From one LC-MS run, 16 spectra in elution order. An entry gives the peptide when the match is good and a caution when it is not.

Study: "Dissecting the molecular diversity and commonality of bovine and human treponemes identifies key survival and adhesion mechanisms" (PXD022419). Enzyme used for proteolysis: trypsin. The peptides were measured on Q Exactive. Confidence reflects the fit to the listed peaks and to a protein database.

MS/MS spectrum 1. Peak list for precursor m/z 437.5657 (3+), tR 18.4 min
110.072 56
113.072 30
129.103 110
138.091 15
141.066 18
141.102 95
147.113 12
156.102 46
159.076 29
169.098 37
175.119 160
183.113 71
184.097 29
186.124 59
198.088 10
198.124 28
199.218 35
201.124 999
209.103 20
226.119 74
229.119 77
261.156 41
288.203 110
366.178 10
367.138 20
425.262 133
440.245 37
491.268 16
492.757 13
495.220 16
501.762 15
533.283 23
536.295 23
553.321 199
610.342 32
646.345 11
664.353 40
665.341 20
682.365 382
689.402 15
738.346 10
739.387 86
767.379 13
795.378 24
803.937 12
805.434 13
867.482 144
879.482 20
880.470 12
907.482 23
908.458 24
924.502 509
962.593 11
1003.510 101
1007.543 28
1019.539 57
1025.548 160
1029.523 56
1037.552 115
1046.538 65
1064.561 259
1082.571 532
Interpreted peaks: 175.119 [y1], 288.203 [y2], 425.262 [y3], 553.321 [y4], 682.365 [y5], 867.482 [y6], 924.502 [y7], 1025.548 [y8], 1082.571 [y9], 229.119 [b2], 536.295 [y4-NH3], 664.353 [y5-H2O], 665.341 [y5-NH3], 907.482 [y7-NH3], 1007.543 [y8-H2O], 1064.561 [y9-H2O], 201.124 [a2], 141.066 [int. GT-H2O], 159.076 [int. GT], 110.072 [imm. H]
Rank 1: DLGTGK(cam)EQHIR, 75%; or another sequence or form, 25%
Neutral mass: 1309.675 Da

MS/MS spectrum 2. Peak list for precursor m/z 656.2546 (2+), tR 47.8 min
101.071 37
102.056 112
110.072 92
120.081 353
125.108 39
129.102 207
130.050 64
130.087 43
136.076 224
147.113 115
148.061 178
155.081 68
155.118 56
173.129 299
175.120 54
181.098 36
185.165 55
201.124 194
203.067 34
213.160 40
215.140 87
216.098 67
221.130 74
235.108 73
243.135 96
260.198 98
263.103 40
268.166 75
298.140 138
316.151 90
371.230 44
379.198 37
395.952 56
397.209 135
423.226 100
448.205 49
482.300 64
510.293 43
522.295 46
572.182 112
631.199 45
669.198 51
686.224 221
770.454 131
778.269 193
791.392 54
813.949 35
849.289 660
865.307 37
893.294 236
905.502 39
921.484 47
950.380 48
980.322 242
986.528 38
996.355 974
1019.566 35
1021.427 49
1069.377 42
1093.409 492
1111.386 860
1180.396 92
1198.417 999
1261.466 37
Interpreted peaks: 148.061 [y1], 572.182 [y5], 686.224 [y6], 849.289 [y7], 996.355 [y8], 1111.386 [y9], 1198.417 [y10], 201.124 [b2], 316.151 [b3], 1093.409 [b9], 130.050 [y1-H2O], 669.198 [y6-NH3], 1180.396 [y10-H2O], 298.140 [b3-H2O], 173.129 [a2], 203.067 [int. SD], 235.108 [int. DF-CO], 263.103 [int. DF], 102.056 [imm. E], 120.081 [imm. F], 136.076 [imm. Y]
Rank 1: LSDFYNSEDAE and a sodium ion in place of a proton (+21.982 Da), position not fixed by the fragments, 90%
Neutral mass: 1310.495 Da

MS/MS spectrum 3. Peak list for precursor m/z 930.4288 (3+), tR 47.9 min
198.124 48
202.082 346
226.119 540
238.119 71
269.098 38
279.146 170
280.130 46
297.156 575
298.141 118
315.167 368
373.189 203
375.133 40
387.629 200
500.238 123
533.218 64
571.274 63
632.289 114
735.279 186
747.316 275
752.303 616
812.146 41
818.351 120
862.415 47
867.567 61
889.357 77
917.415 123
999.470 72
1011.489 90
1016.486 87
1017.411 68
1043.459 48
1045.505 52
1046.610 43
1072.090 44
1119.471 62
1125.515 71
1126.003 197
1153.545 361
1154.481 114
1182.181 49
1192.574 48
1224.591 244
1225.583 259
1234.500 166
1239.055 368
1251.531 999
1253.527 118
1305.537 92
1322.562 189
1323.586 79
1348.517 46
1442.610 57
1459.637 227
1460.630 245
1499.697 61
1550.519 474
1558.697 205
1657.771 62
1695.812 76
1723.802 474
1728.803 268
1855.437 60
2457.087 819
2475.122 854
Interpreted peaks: 752.303 [y6], 889.357 [y7], 1017.411 [y9], 1154.481 [y10], 1251.531 [y11], 1322.562 [y12], 1459.637 [y13], 1558.697 [y14], 1657.771 [y15], 1728.803 [y16], 1125.515 [y20²⁺], 2475.122 [y22], 202.082 [b2], 315.167 [b3], 735.279 [y6-NH3], 1234.500 [y11-NH3], 1305.537 [y12-NH3], 1442.610 [y13-NH3], 2457.087 [y22-H2O], 297.156 [b3-H2O], 298.141 [b3-NH3], 1043.459 [b9-H2O], 1239.055 [b23-NH3²⁺], 198.124 [int. PQ-CO], 226.119 [int. PQ], 373.189 [int. PQF], 375.133 [int. C(cam)VD], 500.238 [int. PHGAH], 533.218 [int. PQFC(cam)], 632.289 [int. PQFC(cam)V], 747.316 [int. PQFC(cam)VD], 1460.630 [y13 M+1]
Rank 1: NSIPQFC(cam)VDAVVHAPHGAHPAQC(cam)YN, 99%
PTMs: carbamidomethylation on C7 and carbamidomethylation on C23
Elemental formula: C121H177N37O36S2
Share of listed intensity explained: 68%
Neutral mass: 2788.265 Da
Order not shown by the fragments: N1-S2, P4-Q5, F6-D9, G17-A18, P20-N25

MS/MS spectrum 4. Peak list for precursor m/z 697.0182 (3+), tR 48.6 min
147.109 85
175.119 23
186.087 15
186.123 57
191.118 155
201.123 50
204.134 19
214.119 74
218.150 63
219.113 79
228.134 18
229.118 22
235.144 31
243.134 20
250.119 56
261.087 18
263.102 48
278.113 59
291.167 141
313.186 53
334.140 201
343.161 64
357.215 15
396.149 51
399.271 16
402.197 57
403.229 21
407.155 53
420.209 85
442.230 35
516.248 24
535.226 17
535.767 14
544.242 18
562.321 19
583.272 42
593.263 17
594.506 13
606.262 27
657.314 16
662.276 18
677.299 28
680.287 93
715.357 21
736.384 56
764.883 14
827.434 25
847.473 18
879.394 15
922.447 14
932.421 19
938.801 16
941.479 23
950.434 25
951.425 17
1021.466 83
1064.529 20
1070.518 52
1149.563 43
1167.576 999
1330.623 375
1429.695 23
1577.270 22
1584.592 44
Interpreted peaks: 218.150 [y2], 562.321 [y6], 827.434 [y8], 941.479 [y9], 1070.518 [y10], 535.767 [y10²⁺], 1167.576 [y11], 1330.623 [y12], 1429.695 [y13], 715.357 [y13²⁺], 764.883 [y14²⁺], 219.113 [b2], 334.140 [b3], 201.123 [y2-NH3], 1149.563 [y11-H2O], 657.314 [y12-NH3²⁺], 544.242 [b5-NH3], 191.118 [a2], 186.123 [int. NV-CO], 214.119 [int. NV], 228.134 [int. LN], 229.118 [int. DL], 263.102 [int. FD], 313.186 [int. NVV], 343.161 [int. DLN], 442.230 [int. DLNV], 535.226 [int. PENH(cam)], 606.262 [int. PENH(cam)A], 677.299 [int. PENH(cam)AA]
Rank 1: AFDLNVVYPENH(cam)AATTAAK, 70%; or another sequence or form, 30%
Neutral mass: 2088.033 Da

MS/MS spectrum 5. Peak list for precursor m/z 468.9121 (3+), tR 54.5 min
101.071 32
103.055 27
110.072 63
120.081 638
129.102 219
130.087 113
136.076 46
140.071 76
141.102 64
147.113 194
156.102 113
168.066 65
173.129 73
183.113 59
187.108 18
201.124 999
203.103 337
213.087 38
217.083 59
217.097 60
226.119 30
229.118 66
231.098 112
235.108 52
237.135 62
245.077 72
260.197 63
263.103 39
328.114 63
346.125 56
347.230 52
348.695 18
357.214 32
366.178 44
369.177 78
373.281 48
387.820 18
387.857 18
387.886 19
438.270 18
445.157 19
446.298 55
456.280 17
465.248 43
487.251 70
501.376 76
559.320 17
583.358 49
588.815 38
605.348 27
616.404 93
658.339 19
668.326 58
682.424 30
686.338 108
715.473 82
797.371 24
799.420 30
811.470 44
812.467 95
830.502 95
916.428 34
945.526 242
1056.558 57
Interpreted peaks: 147.113 [y1], 260.197 [y2], 373.281 [y3], 501.376 [y4], 616.404 [y5], 715.473 [y6], 830.502 [y7], 945.526 [y8], 229.118 [b2], 129.102 [y1-H2O], 130.087 [y1-NH3], 1056.558 [y9-H2O], 201.124 [a2], 328.114 [int. TED-H2O], 346.125 [int. TED], 357.214 [int. DKL], 445.157 [int. DDVD], 456.280 [int. VDKL]
Rank 1: DITEDDVDKLLK picked at isotope +1, 90%
PTMs: none
Elemental formula: C60H102N14O24
Share of listed intensity explained: 45%
Neutral mass: 1403.714 Da (M+1 peak)
Order not shown by the fragments: D1-I2, T3-E4

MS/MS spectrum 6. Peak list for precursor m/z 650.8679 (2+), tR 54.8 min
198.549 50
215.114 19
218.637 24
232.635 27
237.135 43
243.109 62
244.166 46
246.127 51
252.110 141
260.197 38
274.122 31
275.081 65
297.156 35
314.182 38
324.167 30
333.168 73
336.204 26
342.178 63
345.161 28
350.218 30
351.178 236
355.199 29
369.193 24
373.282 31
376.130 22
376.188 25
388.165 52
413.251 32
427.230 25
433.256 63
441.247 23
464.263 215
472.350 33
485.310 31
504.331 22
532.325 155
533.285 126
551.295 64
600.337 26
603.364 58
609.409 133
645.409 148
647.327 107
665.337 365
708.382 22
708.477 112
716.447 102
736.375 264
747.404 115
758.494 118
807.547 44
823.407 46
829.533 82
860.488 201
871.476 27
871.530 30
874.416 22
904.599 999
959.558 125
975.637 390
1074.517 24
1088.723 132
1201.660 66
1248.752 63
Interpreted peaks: 244.166 [y2], 485.310 [y4], 600.337 [y5], 747.404 [y6], 860.488 [y7], 959.558 [y8], 1201.660 [y12], 342.178 [b5], 441.247 [b6], 355.199 [y3-NH3], 324.167 [b5-H2O], 314.182 [a5], 413.251 [a6]
Rank 1: VGGGAVIFDIQPK, 45%; or VGGGAVLFDIQPK, 45%
Neutral mass: 1299.721 Da

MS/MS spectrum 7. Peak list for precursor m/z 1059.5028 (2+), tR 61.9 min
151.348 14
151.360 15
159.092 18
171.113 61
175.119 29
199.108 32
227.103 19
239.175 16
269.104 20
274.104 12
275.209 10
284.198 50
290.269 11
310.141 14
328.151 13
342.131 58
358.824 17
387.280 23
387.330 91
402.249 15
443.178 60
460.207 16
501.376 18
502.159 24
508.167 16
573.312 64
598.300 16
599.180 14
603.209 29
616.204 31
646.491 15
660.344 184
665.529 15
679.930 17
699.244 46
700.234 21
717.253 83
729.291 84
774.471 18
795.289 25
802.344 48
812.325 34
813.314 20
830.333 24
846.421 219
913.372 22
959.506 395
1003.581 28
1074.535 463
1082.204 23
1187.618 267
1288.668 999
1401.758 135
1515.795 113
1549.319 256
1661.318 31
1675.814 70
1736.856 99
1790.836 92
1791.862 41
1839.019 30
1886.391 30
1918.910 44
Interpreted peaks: 175.119 [y1], 402.249 [y3], 573.312 [y5], 660.344 [y6], 846.421 [y7], 959.506 [y8], 1074.535 [y9], 1187.618 [y10], 1288.668 [y11], 1401.758 [y12], 1515.795 [y13], 1675.814 [y14], 199.108 [b2], 328.151 [b3], 443.178 [b4], 603.209 [b5], 717.253 [b6], 830.333 [b7], 310.141 [b3-H2O], 699.244 [b6-H2O], 812.325 [b7-H2O], 813.314 [b7-NH3], 913.372 [b8-H2O], 171.113 [a2], 802.344 [a7], 227.103 [int. PE], 342.131 [int. PED], 502.159 [int. PEDC(cam)], 616.204 [int. PEDC(cam)N], 729.291 [int. PEDC(cam)NI], 159.092 [imm. W]
Rank 1: TPEDC(cam)NITIDLWSGNGK(ac)R, 90%
PTMs: carbamidomethylation on C5 and acetylation on K17
Elemental formula: C89H140N26O32S
Share of listed intensity explained: 76%
Neutral mass: 2116.991 Da
Order not shown by the fragments: T1-P2, G14-N15, G16-K17

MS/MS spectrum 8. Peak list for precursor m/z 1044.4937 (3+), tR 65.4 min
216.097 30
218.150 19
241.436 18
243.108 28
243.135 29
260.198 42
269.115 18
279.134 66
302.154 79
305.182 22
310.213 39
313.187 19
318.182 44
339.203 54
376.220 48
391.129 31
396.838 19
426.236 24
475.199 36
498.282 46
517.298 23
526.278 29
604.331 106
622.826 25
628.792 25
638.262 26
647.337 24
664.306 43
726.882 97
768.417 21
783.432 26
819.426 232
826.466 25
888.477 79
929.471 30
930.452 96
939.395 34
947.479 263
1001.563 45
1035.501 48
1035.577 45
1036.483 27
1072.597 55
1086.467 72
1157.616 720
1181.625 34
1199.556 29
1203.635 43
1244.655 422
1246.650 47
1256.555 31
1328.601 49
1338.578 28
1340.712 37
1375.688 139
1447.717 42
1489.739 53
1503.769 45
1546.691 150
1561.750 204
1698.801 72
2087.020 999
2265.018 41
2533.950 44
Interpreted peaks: 260.198 [y2], 517.298 [y4], 604.331 [y5], 819.426 [y7], 947.479 [y8], 1157.616 [y10], 1244.655 [y11], 622.826 [y11²⁺], 1375.688 [y12], 1489.739 [y13], 302.154 [b3], 939.395 [b8], 929.471 [y8-H2O], 930.452 [y8-NH3], 216.097 [int. QS], 243.108 [int. QN], 243.135 [int. EI], 313.187 [int. IAQ], 339.203 [int. PIQ], 391.129 [int. C(cam)TE], 426.236 [int. SPIQ], 475.199 [int. C(cam)SNL]
Rank 1: GMIYC(cam)SNLC(cam)TEIAQNMSPIQSQSQEIK picked at isotope +1, 85%; or another sequence or form, 15%
PTMs: carbamidomethylation on C5 and carbamidomethylation on C9
Elemental formula: C129H212N36O46S4
Share of listed intensity explained: 46%
Neutral mass: 3130.459 Da (M+1 peak)
Order not shown by the fragments: G1-I3, Y4-L8, C9-Q14, P18-I19, S21-Q22, Q24-E25, I26-K27

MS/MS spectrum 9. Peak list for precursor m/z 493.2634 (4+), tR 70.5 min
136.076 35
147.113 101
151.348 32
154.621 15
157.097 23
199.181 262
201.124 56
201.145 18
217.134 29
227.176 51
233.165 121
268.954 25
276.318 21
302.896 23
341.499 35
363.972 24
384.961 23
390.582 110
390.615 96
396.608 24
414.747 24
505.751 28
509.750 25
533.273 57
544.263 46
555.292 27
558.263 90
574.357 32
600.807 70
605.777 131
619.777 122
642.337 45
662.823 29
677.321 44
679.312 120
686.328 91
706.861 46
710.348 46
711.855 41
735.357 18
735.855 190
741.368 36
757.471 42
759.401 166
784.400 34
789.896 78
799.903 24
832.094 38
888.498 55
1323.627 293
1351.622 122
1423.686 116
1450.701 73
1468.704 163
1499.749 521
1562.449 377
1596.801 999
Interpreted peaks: none
Rank 1: unidentified
Neutral mass: 1969.024 Da

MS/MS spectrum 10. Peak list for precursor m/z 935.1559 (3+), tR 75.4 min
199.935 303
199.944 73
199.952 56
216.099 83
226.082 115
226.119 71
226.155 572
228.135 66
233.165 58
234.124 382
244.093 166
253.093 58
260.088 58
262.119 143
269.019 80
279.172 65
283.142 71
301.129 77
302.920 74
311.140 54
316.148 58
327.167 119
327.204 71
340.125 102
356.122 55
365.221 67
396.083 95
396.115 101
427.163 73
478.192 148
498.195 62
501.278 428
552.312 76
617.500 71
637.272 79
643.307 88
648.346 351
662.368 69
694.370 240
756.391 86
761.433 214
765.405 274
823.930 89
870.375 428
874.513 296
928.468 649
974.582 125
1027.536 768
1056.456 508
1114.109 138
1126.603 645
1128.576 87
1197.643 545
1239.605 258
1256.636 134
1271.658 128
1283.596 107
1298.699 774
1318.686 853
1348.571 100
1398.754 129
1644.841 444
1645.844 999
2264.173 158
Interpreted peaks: 501.278 [y5], 648.346 [y6], 761.433 [y7], 874.513 [y8], 1318.686 [y12], 1644.841 [y15], 262.119 [b2], 478.192 [b4], 234.124 [a2], 316.148 [int. TDV], 327.167 [int. PQT], 552.312 [int. PKPQT], 1645.844 [y15 M+1]
Rank 1: NFTDVVSGLPKPQTPMTDLLFPAASR picked at isotope +1, 70%; or NFTDVVSGLPKPQ(deam)TPMTDLLFPAASR, 20%
Neutral mass: 2802.446 Da (M+1 peak)

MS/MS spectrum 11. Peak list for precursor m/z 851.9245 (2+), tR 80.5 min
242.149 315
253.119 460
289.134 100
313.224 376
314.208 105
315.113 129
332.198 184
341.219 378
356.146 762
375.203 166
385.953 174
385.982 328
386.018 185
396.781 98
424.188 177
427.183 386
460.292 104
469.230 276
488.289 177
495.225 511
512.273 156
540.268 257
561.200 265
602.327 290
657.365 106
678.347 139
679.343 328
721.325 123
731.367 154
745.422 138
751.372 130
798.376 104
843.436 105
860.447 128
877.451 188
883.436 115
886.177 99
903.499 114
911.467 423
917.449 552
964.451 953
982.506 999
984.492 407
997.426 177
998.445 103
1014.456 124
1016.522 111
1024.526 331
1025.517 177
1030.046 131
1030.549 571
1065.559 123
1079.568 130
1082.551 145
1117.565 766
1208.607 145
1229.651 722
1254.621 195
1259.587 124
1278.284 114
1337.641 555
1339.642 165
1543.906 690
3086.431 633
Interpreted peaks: 253.119 [y2], 242.149 [b3], 341.219 [b4], 488.289 [b5], 911.467 [b8], 982.506 [b9], 1079.568 [b10], 1208.607 [b11], 1337.641 [b12], 313.224 [a4], 460.292 [a5], 356.146 [int. PEE], 424.188 [int. PYY], 427.183 [int. APEE], 469.230 [int. PEEI], 495.225 [int. PYYA], 540.268 [int. PEEIA], 721.325 [int. PYYAPE]
Rank 1: AIGVFPYYAPEEIAY, 99%
PTMs: none
Elemental formula: C84H115N15O23
Share of listed intensity explained: 37%
Neutral mass: 1701.834 Da
Order not shown by the fragments: A1-G3, P6-Y8, A14-Y15

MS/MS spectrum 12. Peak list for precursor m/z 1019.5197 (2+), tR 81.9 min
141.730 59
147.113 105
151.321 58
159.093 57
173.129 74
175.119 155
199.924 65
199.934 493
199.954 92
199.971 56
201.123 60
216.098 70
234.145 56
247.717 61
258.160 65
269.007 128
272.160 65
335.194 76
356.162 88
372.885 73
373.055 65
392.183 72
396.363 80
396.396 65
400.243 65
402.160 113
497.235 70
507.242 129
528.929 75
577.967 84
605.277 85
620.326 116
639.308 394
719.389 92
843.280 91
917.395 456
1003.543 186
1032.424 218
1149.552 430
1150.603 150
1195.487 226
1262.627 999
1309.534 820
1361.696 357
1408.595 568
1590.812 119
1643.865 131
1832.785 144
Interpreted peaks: 147.113 [y1], 234.145 [y2], 335.194 [y3], 507.242 [y5], 620.326 [y6], 719.389 [y7], 1003.543 [y10], 1150.603 [y11], 402.160 [b4], 497.235 [b5-H2O]
Rank 1: SNAELMQLFGQVVLGDTSK picked at isotope +1, 85%; or another sequence or form, 15%
PTMs: none
Elemental formula: C88H145N23O30S
Share of listed intensity explained: 13%
Neutral mass: 2037.025 Da (M+1 peak)
Order not shown by the fragments: S1-E4, L5-L8, G10-V12, G15-D16

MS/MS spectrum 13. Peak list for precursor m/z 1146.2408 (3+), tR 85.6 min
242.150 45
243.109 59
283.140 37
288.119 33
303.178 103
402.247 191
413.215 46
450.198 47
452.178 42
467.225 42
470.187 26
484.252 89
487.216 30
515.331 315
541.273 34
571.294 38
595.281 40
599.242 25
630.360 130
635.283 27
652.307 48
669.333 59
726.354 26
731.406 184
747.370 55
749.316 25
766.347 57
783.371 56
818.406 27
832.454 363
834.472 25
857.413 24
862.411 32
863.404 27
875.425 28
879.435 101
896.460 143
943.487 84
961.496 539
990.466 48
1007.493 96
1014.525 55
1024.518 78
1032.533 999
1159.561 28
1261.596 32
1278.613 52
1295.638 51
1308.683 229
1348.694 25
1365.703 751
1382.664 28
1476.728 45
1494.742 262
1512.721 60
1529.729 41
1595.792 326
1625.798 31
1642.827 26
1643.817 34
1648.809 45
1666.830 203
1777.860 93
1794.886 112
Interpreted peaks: 303.178 [y2], 402.247 [y3], 515.331 [y4], 630.360 [y5], 731.406 [y6], 832.454 [y7], 961.496 [y8], 1032.533 [y9], 1308.683 [y11], 1365.703 [y12], 1494.742 [y13], 1595.792 [y14], 1666.830 [y15], 1794.886 [y16], 413.215 [b4], 484.252 [b5], 541.273 [b6], 669.333 [b7], 783.371 [b8], 896.460 [b9], 1024.518 [b10], 1295.638 [b13], 1382.664 [b14], 1529.729 [b15], 1642.827 [b16], 943.487 [y8-H2O], 1014.525 [y9-H2O], 1476.728 [y13-H2O], 1648.809 [y15-H2O], 1777.860 [y16-NH3], 467.225 [b5-NH3], 652.307 [b7-NH3], 766.347 [b8-NH3], 879.435 [b9-NH3], 1007.493 [b10-NH3], 1278.613 [b13-NH3], 1625.798 [b16-NH3], 242.150 [int. IQ], 243.109 [int. NQ], 288.119 [int. TEG], 1643.817 [b16 M+1]
Rank 1: GLNQAGQNIQN(deam)GVSFIQATEGYLAETTDIVQR, 95%
PTMs: deamidation on N11
Elemental formula: C147H234N42O53
Share of listed intensity explained: 89%
Neutral mass: 3435.701 Da
Order not shown by the fragments: G1-Q4, N11-V13, Y22-L23, Q31-R32

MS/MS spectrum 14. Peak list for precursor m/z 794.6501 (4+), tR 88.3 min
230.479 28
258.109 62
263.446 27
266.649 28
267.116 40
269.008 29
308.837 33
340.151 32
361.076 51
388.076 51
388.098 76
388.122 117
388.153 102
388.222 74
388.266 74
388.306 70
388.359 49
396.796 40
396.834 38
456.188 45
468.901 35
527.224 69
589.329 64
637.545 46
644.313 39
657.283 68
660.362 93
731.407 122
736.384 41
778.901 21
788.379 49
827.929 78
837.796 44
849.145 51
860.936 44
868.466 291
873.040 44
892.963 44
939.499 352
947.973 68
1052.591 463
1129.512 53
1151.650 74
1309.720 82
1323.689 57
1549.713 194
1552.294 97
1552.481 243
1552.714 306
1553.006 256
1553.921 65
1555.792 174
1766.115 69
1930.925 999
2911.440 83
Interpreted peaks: 589.329 [y5], 660.362 [y6], 731.407 [y7], 868.466 [y8], 939.499 [y9], 1052.591 [y10], 1151.650 [y11], 1309.720 [y13], 788.379 [b7], 456.188 [b4-NH3], 527.224 [b5-NH3], 657.283 [b6-H2O], 1129.512 [b11-H2O]
Rank 1: QTGWAMLASNSVQEVM(ox)DSAVIAHAATLEAR picked at isotope +2, 65%; or QTGWAM(ox)LASNSVQEVMDSAVIAHAATLEAR picked at isotope +2, 20%; or another sequence or form, 15%
Neutral mass: 3174.571 Da (M+2 peak)

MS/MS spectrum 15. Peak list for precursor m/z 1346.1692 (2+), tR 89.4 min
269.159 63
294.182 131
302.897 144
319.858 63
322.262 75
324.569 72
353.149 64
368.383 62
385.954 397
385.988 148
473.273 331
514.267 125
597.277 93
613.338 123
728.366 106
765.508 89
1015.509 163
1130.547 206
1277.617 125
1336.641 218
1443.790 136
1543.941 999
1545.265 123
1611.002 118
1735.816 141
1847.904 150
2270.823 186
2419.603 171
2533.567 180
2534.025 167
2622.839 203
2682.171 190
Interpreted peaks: 294.182 [y2], 514.267 [y4], 613.338 [y5], 728.366 [y6], 1336.641 [y12], 1735.816 [y16]
Rank 1: SENGLLDLLN(deam)ANVSGSTLYDVGYFK picked at isotope +1, 30%; or SENGLLDLLNAN(deam)VSGSTLYDVGYFK picked at isotope +1, 30%; or SEN(deam)GLLDLLNANVSGSTLYDVGYFK picked at isotope +1, 25%
Neutral mass: 2690.324 Da (M+1 peak)

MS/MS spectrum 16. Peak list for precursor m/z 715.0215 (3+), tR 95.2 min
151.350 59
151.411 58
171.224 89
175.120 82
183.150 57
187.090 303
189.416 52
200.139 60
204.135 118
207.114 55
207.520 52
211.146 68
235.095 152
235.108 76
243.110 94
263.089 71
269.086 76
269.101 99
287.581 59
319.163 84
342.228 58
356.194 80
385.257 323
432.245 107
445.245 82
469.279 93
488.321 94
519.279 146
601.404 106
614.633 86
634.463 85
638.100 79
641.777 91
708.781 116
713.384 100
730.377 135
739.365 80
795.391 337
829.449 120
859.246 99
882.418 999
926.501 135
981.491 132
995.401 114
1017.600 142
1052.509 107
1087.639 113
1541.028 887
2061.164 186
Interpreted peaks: 204.135 [y2], 319.163 [y3], 432.245 [y4], 519.279 [y5], 795.391 [y7], 882.418 [y8], 981.491 [y9], 263.089 [b2], 235.095 [a2], 445.245 [int. PLSF]
Rank 1: MMPLSFVEGVAVSFESLDGK, 90%
PTMs: none
Elemental formula: C96H151N21O30S2
Share of listed intensity explained: 32%
Neutral mass: 2142.043 Da
Order not shown by the fragments: P3-A11, F14-E15, G19-K20